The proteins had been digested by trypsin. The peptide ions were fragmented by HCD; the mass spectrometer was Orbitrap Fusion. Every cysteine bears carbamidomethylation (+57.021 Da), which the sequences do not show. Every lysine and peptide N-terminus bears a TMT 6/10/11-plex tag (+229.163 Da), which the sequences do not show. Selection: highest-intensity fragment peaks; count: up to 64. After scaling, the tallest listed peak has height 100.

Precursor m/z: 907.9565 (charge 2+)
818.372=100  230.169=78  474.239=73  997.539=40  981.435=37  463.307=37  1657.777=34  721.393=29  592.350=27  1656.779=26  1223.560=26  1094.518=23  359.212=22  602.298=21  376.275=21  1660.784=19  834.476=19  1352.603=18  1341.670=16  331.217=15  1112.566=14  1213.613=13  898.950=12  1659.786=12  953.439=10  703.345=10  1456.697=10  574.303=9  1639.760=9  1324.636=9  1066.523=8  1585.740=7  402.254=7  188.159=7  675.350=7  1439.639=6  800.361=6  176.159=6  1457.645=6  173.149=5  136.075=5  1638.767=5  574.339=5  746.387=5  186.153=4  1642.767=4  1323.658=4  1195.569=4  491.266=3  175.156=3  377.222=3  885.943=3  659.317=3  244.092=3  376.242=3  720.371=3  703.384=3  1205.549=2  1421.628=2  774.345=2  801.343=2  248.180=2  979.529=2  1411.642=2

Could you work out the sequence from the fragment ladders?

For the precursor at m/z 907.9565 in charge state 2+, the neutral mass is 1813.898 Da.

y series, C-terminal residue first, counted from water plus a proton (19.018):
y1 376.275: +357.257 = K(+229.16)
y2 463.307: +87.032 = S
y3 592.350: +129.043 = E
y4 721.393: +129.043 = E
y5 834.476: +113.083 = L/I
y6 997.539: +163.063 = Y
y7 1112.566: +115.027 = D
y8 1213.613: +101.047 = T
y9 1341.670: +128.057 = Q
y10 1456.697: +115.027 = D
From the final y ion to the full peptide (MH+): 358.21 = E with the terminal +229.16

b series, read from the N-terminus, beginning at a proton (1.007):
b1 359.212: +358.205 = E with the terminal +229.16
b2 474.239: +115.027 = D
b3 602.298: +128.059 = Q
b4 703.345: +101.047 = T
b5 818.372: +115.027 = D
b6 981.435: +163.063 = Y
b7 1094.518: +113.083 = L/I
b8 1223.560: +129.042 = E
b9 1352.603: +129.043 = E
b10 1439.639: +87.036 = S
From: last b ion; to: whole peptide (MH+ - H2O); difference: 357.26 = K(+229.16)

Match = EDQTDYLEESK, mass (calc.) = 1813.899 Da. Telling L from I takes more than these masses.

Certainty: secure, 99%
Fragment annotation: y(1) = 376.275 | y(2) = 463.307 | y(3) = 592.350 | y(4) = 721.393 | y(5) = 834.476 | y(6) = 997.539 | y(7) = 1112.566 | y(8) = 1213.613 | y(9) = 1341.670 | y(10) = 1456.697 | b(1) = 359.212 | b(2) = 474.239 | b(3) = 602.298 | b(4) = 703.345 | b(5) = 818.372 | b(6) = 981.435 | b(7) = 1094.518 | b(8) = 1223.560 | b(9) = 1352.603 | b(10) = 1439.639 | y(3)-H2O = 574.339 | y(4)-H2O = 703.384 | y(6)-H2O = 979.529 | y(9)-H2O = 1323.658 | y(9)-NH3 = 1324.636 | b(5)-H2O = 800.361 | b(5)-NH3 = 801.343 | b(8)-H2O = 1205.549 | b(10)-H2O = 1421.628 | a(1) = 331.217 | a(3) = 574.303 | a(4) = 675.350 | a(6) = 953.439 | a(7) = 1066.523 | a(8) = 1195.569 | a(10) = 1411.642 | prec-H2O++ = 898.950 | int(DQ) = 244.092 | immonium Y = 136.075 | tag ion = 230.169